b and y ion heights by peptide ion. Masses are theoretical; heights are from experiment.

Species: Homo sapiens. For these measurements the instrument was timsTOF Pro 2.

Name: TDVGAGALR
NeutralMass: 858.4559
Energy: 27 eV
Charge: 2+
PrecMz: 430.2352
peakList:
  - [217.082, 15, "b2"]
  - [288.203, 12, "y2"]
  - [359.240, 11, "y3"]
  - [373.172, 14, "b4"]
  - [416.262, 12, "y4"]
  - [444.209, 10, "b5"]
  - [487.299, 25, "y5"]
  - [544.320, 100, "y6"]
  - [643.389, 21, "y7"]
  - [758.416, 5, "y8"]

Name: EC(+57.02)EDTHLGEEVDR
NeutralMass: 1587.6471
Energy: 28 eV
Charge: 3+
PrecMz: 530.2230
peakList:
  - [290.081, 36, "b2"]
  - [290.146, 24, "y2"]
  - [389.214, 36, "y3"]
  - [409.206, 32, "y7++"]
  - [477.736, 62, "y8++"]
  - [518.257, 32, "y4"]
  - [528.259, 64, "y9++"]
  - [585.773, 90, "y10++"]
  - [635.198, 29, "b5"]
  - [647.299, 7, "y5"]
  - [650.294, 100, "y11++"]
  - [704.321, 86, "y6"]
  - [730.310, 15, "y12++"]
  - [772.257, 17, "b6"]
  - [817.405, 29, "y7"]
  - [954.464, 26, "y8"]

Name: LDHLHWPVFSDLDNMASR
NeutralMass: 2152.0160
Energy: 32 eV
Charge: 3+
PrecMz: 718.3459
peakList:
  - [262.151, 44, "y2"]
  - [333.188, 65, "y3"]
  - [366.177, 36, "b3"]
  - [401.703, 83, "b6++"]
  - [464.229, 18, "y4"]
  - [499.764, 35, "b8++"]
  - [573.298, 33, "b9++"]
  - [578.259, 50, "y10++"]
  - [578.271, 100, "y5"]
  - [616.320, 79, "b5"]
  - [616.814, 47, "b10++"]
  - [676.319, 62, "y12++"]
  - [693.298, 35, "y6"]
  - [769.359, 56, "y13++"]
  - [802.399, 15, "b6"]
  - [806.383, 35, "y7"]
  - [894.430, 17, "y15++"]
  - [921.409, 30, "y8"]
  - [998.521, 32, "b8"]
  - [1008.441, 17, "y9"]

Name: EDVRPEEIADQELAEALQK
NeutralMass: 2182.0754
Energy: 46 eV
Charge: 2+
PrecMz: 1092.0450
peakList:
  - [275.171, 77, "y2"]
  - [388.255, 80, "y3"]
  - [459.293, 100, "y4"]
  - [588.335, 17, "y5"]
  - [659.372, 20, "y6"]
  - [726.342, 16, "b6"]
  - [772.456, 47, "y7"]
  - [1154.532, 34, "b10"]

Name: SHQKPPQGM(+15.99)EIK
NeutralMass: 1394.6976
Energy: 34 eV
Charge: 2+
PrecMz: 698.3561
peakList:
  - [225.098, 100, "b2"]
  - [389.239, 15, "y3"]
  - [481.252, 12, "b4"]
  - [803.416, 12, "b7"]
  - [1043.555, 57, "y9"]

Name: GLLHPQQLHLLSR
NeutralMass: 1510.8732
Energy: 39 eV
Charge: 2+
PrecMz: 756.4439
peakList:
  - [421.256, 63, "b4"]
  - [488.319, 59, "y4"]
  - [625.378, 100, "y5"]
  - [646.367, 61, "b6"]
  - [738.462, 60, "y6"]
  - [866.521, 15, "y7"]
  - [994.579, 16, "y8"]
  - [1091.632, 26, "y9"]
  - [1228.691, 49, "y10"]

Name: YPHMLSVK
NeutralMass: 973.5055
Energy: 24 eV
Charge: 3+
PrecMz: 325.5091
peakList:
  - [333.213, 100, "y3"]
  - [357.702, 80, "y6++"]
  - [365.173, 45, "b6++"]
  - [398.182, 22, "b3"]
  - [446.297, 95, "y4"]
  - [577.338, 38, "y5"]

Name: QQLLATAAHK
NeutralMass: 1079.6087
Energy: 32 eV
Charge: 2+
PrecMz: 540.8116
peakList:
  - [257.124, 6, "b2"]
  - [284.172, 7, "y2"]
  - [355.209, 13, "y3"]
  - [370.208, 19, "b3"]
  - [426.246, 3, "y4"]
  - [483.293, 4, "b4"]
  - [527.294, 22, "y5"]
  - [598.331, 100, "y6"]
  - [711.415, 34, "y7"]
  - [824.499, 17, "y8"]
  - [952.557, 11, "y9"]

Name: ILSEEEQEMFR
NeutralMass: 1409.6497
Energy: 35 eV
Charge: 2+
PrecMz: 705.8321
peakList:
  - [227.175, 84, "b2"]
  - [314.207, 100, "b3"]
  - [322.187, 16, "y2"]
  - [453.228, 49, "y3"]
  - [572.293, 50, "b5"]
  - [582.270, 59, "y4"]
  - [701.335, 34, "b6"]
  - [710.329, 87, "y5"]
  - [829.394, 32, "b7"]
  - [839.372, 32, "y6"]
  - [968.414, 19, "y7"]
  - [1184.489, 60, "y9"]
  - [1297.573, 99, "y10"]

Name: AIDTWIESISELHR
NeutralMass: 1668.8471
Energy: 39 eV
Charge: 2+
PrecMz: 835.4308
peakList:
  - [300.155, 84, "b3"]
  - [401.203, 54, "b4"]
  - [425.262, 50, "y3"]
  - [554.305, 100, "y4"]
  - [587.282, 82, "b5"]
  - [641.337, 96, "y5"]
  - [700.366, 22, "b6"]
  - [754.421, 66, "y6"]
  - [829.409, 52, "b7"]
  - [841.453, 42, "y7"]
  - [916.441, 20, "b8"]
  - [970.495, 84, "y8"]
  - [1083.579, 50, "y9"]